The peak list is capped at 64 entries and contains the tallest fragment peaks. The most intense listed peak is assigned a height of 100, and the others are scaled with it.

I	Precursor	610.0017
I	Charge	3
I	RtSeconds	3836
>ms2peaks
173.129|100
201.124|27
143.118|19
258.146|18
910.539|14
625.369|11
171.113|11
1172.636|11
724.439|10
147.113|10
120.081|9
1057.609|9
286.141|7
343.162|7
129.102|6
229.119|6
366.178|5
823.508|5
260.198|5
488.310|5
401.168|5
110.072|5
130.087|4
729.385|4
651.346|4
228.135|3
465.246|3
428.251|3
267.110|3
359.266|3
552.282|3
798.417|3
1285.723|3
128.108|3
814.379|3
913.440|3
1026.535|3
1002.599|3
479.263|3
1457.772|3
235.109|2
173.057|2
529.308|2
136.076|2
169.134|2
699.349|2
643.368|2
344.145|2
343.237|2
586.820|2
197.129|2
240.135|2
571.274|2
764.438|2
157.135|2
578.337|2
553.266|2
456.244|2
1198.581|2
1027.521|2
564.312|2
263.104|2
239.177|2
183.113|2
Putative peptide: SLGLGDLDFSVVHEVLK
Confidence: 99%
Modified residues: none
Elemental formula: C83H134N20O26
Calculated monoisotopic mass: 1826.9778 Da
Matched intensity: 87%
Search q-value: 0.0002
Measured neutral mass: 1826.983 Da
Annotation: H immonium = 110.072, F immonium = 120.081, y(1)-18 = 129.102, y(1)-17 = 130.087, internal-LG-28 = 143.118, y(1) = 147.113, internal-LG = 171.113, internal-GD = 173.057, a(2) = 173.129, b(2)-18 = 183.113, b(2) = 201.124, internal-GLG = 228.135, internal-DL = 229.119, internal-FS = 235.109, b(3)-18 = 240.135, b(3) = 258.146, y(2) = 260.198, internal-DF = 263.104, internal-HE = 267.110, internal-LGD = 286.141, internal-GLGD = 343.162, internal-DLD = 344.145, y(3) = 359.266, internal-VHE = 366.178, internal-GDLD = 401.168, b(5) = 428.251, internal-VVHE = 465.246, internal-HEVL = 479.263, y(4) = 488.310, y(9)^2 = 529.308, y(10)^2 = 586.820, y(5) = 625.369, y(11)^2 = 643.368, y(6) = 724.439, y(13)^2 = 729.385, y(7) = 823.508, y(8) = 910.539, y(9) = 1057.609, y(10) = 1172.636, y(11) = 1285.723, y(13) = 1457.772

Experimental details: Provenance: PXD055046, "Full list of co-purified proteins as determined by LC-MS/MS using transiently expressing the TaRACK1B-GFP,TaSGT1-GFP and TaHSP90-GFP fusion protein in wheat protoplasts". The sample was prepared from Triticum aestivum. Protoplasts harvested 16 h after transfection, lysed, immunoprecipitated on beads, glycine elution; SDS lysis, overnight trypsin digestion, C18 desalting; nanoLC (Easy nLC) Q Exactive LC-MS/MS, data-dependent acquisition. Sample details: material: protoplasts; genotype: transient expression of TaSGT1-GFP; treatment: bait TaSGT1-GFP; time: 16 h after transfection; extract: immunoprecipitation eluate. Proteins were subjected to digestion with trypsin. Fragmentation by HCD.